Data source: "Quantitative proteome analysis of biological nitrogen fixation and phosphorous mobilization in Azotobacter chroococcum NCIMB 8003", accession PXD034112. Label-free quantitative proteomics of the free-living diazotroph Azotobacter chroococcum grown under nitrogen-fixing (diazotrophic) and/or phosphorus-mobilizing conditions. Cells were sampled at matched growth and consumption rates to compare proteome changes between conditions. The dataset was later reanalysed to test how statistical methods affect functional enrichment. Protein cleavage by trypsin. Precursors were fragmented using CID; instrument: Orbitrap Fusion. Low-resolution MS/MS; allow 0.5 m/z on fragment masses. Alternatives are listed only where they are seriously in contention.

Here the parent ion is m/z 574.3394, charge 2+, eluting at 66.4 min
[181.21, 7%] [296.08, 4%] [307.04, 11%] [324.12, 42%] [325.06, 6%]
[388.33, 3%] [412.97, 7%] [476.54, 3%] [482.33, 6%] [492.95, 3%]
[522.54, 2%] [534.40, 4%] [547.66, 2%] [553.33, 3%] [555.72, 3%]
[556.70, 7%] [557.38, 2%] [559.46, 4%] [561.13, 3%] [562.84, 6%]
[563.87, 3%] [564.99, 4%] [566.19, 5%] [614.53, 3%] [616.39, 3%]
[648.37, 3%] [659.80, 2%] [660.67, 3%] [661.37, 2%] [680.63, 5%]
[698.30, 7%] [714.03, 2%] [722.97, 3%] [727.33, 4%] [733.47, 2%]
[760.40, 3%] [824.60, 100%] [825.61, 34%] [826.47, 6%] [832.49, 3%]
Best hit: YC[Carbamidomethyl]PLLIAIGK (0.98)
Modified residues: carbamidomethylation on C2 | Intensity explained: 62% | Neutral mass: 1146.664 Da
Labelled peaks: 296.08 a2, 307.04 b2-NH3, 324.12 b2, 388.33 y4, 534.40 b4, 614.53 y6, 760.40 b6, 824.60 y8, 825.61 y8 13C